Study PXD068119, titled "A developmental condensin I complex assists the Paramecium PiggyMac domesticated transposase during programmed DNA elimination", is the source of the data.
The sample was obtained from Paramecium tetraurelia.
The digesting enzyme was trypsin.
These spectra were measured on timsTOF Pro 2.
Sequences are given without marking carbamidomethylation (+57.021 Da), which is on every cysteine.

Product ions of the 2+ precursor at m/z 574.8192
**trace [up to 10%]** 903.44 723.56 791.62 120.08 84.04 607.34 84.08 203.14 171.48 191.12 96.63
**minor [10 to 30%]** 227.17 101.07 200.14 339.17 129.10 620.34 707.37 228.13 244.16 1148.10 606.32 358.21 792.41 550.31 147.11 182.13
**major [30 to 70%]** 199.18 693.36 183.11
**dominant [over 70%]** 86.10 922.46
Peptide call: LLSQSYVNPK, probability 99%
PTMs: none
Calculated monoisotopic mass: 1147.6237 Da
Matched intensity: 60%
Bonds covered: 6 of 9
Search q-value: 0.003
Protein match: Myb/SANT-like domain-containing protein (GSPATT00003695001, A0E6B3)
Species: Paramecium tetraurelia
Annotated peaks: 84.04: Imm-Q-17; 84.08: Imm-K-17; 86.10: Imm-L/I; 101.07: Imm-Q; 129.10: y1-18; 147.11: y1; 199.18: a2; 227.17: b2; 244.16: y2; 358.21: y3; 620.34: y5; 707.37: y6; 922.46: y8